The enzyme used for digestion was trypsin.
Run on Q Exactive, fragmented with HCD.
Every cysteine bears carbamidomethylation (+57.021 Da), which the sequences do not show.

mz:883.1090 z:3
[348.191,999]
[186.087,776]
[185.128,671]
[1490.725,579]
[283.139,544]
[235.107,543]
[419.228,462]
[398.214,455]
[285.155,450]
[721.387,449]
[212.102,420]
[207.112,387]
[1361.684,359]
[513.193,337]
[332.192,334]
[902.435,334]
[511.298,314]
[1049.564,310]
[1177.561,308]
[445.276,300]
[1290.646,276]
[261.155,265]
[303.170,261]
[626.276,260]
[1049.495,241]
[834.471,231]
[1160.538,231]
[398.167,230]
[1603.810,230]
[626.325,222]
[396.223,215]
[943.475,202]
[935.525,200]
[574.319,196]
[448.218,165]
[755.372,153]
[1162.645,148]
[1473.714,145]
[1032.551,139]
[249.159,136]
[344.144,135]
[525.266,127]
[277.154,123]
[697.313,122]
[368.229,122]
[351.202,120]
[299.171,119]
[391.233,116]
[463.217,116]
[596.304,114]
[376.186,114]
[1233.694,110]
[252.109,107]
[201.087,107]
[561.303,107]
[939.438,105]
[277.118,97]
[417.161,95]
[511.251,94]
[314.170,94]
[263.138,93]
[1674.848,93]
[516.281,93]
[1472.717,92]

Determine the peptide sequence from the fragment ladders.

The precursor, m/z 883.1090 with charge state 3+, has neutral mass 2646.305 Da.

y ladder, read from the C-terminal end, beginning with water plus a proton (19.018):
y2 261.155: +242.137 = tentatively E + L/I, or K + N, order unknown
y3 398.214: +137.059 = H
y4 511.298: +113.084 = L/I
y5 626.325: +115.027 = D
y6 755.372: +129.047 = E
y7 902.435: +147.063 = F
y8 1049.495: +147.060 = F
y9 1177.561: +128.066 = Q
y10 1290.646: +113.085 = L/I
y11 1361.684: +71.038 = A
y12 1490.725: +129.041 = E
y13 1603.810: +113.085 = L/I
y14 1674.848: +71.038 = A
Gap between the last y ion and the whole peptide (MH+): 972.46 = a gap (residues unknown)

b series read N-terminus first; origin at a proton (1.007):
b2 185.128: +184.121 = tentatively A + L/I, order unknown
b3 348.191: +163.063 = Y
b4 419.228: +71.037 = A

Joining the ladders at b 419.228 and y 1674.848: 554.24 = a gap (residues unknown)

Together the steps give <184.121>YA<554.24>ALEALQFFEDLH<242.137>, with each open stretch written as its mass. Leu and Ile weigh the same, so both are written L.

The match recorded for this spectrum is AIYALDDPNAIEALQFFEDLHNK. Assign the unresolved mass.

184.121 = AI (calculated 184.121)
554.24 = LDDPN (calculated 554.234)
242.137 = NK (calculated 242.138)
Whole peptide: calculated 2646.297 Da, measured 2646.305.

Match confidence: 99%
Labelled peaks:
ion	m/z
b2+	185.13
int. NA	186.09
int. EA	201.09
int. YA-CO	207.11
int. PN	212.10
int. YA	235.11
int. IY-CO	249.16
int. HN	252.11
y2+	261.16
int. FE	277.12
int. IY	277.15
int. PNA	283.14
int. NAI	299.17
int. AIE	314.17
int. LDD	344.14
b3+	348.19
a4+	391.23
int. PNAI	396.22
int. DPNA	398.17
y3+	398.21
b4+	419.23
int. YALD	463.22
y4+	511.30
int. PNAIE	525.27
int. PNAIEA	596.30
y5+	626.33
y6+	755.37
y7+	902.44
y16++	943.48
y8+	1049.50
y9-NH3+	1160.54
y9+	1177.56
y10+	1290.65
y11+	1361.68
y12-H2O+	1472.72
y12-H2O+ isotope	1473.71
y12+	1490.73
y13+	1603.81
y14+	1674.85